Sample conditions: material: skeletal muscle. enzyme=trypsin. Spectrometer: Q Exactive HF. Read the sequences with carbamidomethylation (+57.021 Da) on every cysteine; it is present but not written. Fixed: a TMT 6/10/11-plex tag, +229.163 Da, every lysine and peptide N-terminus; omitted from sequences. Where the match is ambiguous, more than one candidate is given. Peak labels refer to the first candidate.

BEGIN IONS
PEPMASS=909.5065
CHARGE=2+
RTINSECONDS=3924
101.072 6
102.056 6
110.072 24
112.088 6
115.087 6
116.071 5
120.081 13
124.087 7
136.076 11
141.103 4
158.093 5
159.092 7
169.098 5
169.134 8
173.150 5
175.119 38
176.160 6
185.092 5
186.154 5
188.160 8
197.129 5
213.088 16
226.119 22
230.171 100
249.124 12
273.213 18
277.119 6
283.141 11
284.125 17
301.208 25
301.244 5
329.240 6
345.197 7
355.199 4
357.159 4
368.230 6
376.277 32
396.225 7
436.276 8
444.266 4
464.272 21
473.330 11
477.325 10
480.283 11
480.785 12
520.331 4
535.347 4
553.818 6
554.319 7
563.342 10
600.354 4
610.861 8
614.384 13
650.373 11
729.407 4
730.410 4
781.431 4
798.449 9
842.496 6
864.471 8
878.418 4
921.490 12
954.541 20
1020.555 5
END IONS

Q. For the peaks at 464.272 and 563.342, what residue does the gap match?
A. The residue mass of valine (V) is 99.068, which matches the gap of 99.070.

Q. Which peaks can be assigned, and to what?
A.
230.171	whole tag
175.119	y1
301.208	b1
464.272	b2
954.541	y9
273.213	a1
921.490	b7
283.141	PQG internal
136.076	immonium Y
650.373	b4
563.342	b3
798.449	y7
436.276	a2
864.471	b6
396.225	PQGI internal
101.072	immonium Q
112.088	immonium R-NH3
1020.555	b8
158.093	y1-NH3
535.347	a3

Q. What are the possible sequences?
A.
1. AYVSVDGVPQGILDR (very strong, 99%)

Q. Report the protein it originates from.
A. Beta-galactosidase (Glb1, P23780), residues 445 to 459 (shared; other genes: 2).

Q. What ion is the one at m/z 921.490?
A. m/z 921.490 is due to b7, that is, the first 7 residues (AYVSVDG), charge 1+.

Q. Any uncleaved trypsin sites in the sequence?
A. None present.

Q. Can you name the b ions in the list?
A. b1, b2, b3, b4, b6, b7 and b8.